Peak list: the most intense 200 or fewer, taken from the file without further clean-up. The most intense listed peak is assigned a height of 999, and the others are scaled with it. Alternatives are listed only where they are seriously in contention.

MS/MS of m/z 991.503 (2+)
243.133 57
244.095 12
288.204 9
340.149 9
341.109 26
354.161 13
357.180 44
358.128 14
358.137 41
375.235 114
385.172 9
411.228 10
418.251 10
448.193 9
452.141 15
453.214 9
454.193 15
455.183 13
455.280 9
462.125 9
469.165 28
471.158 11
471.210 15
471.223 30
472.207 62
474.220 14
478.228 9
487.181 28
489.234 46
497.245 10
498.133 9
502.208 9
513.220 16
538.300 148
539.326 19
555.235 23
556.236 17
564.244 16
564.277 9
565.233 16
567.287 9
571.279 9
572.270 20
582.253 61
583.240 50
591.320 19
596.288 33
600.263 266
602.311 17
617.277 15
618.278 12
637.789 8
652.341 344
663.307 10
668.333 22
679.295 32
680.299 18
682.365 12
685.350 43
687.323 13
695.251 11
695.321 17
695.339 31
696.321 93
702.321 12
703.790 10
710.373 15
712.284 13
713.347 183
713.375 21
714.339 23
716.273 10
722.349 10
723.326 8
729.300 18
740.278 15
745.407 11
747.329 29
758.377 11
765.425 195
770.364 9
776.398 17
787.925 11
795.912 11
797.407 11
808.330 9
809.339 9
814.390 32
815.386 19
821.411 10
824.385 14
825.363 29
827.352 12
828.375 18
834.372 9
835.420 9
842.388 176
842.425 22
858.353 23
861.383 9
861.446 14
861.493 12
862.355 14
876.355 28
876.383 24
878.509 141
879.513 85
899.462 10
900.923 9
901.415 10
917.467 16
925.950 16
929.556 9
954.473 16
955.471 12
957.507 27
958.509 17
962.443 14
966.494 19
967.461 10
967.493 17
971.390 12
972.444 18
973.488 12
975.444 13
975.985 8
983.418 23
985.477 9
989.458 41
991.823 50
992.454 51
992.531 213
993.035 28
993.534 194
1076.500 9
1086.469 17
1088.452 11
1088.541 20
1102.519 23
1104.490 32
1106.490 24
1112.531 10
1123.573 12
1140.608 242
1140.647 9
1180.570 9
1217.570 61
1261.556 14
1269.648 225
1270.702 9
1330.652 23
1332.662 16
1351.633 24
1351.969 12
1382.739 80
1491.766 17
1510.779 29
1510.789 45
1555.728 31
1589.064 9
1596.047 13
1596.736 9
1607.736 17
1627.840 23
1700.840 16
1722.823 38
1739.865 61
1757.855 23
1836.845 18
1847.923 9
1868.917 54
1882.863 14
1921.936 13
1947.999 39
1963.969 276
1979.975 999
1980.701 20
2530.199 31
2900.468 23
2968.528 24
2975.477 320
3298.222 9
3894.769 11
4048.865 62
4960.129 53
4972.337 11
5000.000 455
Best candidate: IENDQLEFDLLNYSLR - 0.99
Formula: C88H136N22O30 | Theoretical neutral mass: 1980.9793 Da | Matched intensity: 41% | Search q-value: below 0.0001 | Precursor neutral mass: 1980.991 Da
Explained peaks:
y2 +LR 288.204
y3 +S 375.235
y4 +Y 538.300
y5 +N 652.341
y6 +L 765.425
y7 +L 878.509
y9 +FD 1140.608
y10 +E 1269.648
y11 +L 1382.739
y12 +Q 1510.789
y14 +ND 1739.865
y15 +E 1868.917
b2 +IE 243.133
b3 +N 357.180
b4 +D 472.207
b5 +Q 600.263
b6 +L 713.347
b7 +E 842.388
b8 +F 989.458
b9 +D 1104.490
b10 +L 1217.570
b11 +L 1330.652
y9-17 1123.573
y14-17 1722.823
y15-18^2 925.950
b3-17 340.149
b4-18 454.193
b5-18 582.253
b5-17 583.240
b6-18 695.339
b6-17 696.321
b7-18 824.385
b7-17 825.363
b9-18 1086.469
a5 572.270
a6 685.350
a7 814.390
internal EN 244.095
internal NDQ 358.137
internal NDQL 471.223
internal LNYS 478.228
internal ENDQ 487.181
a7 iso1 815.386
y7 iso1 879.513

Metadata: The sample originates from Adineta vaga. Conditions of this sample: material: whole animal soluble protein extract. The digesting enzyme was trypsin. Instrument used: timsTOF Pro.